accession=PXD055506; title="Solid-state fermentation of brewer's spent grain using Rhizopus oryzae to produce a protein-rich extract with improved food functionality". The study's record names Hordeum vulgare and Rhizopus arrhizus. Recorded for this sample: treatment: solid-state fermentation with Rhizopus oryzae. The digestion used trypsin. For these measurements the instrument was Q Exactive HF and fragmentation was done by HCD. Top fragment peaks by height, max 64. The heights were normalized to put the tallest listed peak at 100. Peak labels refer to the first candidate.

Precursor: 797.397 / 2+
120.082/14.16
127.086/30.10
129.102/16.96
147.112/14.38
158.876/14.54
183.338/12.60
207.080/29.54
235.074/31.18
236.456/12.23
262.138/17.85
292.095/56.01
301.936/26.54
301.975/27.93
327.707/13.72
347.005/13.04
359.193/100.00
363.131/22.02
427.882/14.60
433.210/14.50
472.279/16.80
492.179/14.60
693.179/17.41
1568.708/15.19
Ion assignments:
ion	m/z
imm. F	120.082
y1-H2O	129.102
y1	147.112
a2	207.080
b2	235.074
y2	262.138
b3	292.095
y3	359.193
b4	363.131
VAFD internal	433.210
y4	472.279
b5	492.179
Peptide matches:
- AM(diox)GAEVVAFDVIPDK (85%)
Elemental formula: C70H112N16O24S
Calculated monoisotopic mass: 1592.7756 Da
Cleavages seen: 8 of 14
Neutral mass: 1592.779 Da
Order taken from the database: A1-M2, V6-V11